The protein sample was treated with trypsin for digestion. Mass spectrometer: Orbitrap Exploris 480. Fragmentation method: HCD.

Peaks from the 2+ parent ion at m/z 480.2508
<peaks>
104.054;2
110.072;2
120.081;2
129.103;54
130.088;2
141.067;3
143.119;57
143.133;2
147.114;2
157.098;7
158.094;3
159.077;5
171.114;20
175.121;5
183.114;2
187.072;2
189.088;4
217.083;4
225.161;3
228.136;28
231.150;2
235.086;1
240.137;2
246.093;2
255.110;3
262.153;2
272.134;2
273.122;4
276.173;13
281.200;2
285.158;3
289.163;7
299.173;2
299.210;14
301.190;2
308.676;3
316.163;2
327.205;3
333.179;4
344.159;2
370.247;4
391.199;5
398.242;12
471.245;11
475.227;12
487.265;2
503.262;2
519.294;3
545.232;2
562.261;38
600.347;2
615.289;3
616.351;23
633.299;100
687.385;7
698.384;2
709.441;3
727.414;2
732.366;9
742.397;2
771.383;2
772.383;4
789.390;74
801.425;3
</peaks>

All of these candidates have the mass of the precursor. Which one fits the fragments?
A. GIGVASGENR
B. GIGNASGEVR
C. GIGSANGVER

Best fit: A
How many b and y ions does each candidate match? 11 for A, 5 for B and 5 for C.

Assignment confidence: 99%
Labelled peaks: 175.121 [y1], 289.163 [y2], 475.227 [y4], 562.261 [y5], 633.299 [y6], 732.366 [y7], 789.390 [y8], 171.114 [b2], 228.136 [b3], 327.205 [b4], 398.242 [b5], 158.094 [y1-NH3], 272.134 [y2-NH3], 545.232 [y5-NH3], 273.122 [y5-NH3++], 615.289 [y6-H2O], 771.383 [y8-H2O], 143.119 [a2], 299.210 [a4], 370.247 [a5], 471.245 [precursor-H2O++], 129.103 [GV-CO internal], 141.067 [AS-H2O internal], 157.098 [GV internal], 159.077 [AS internal], 187.072 [GE internal]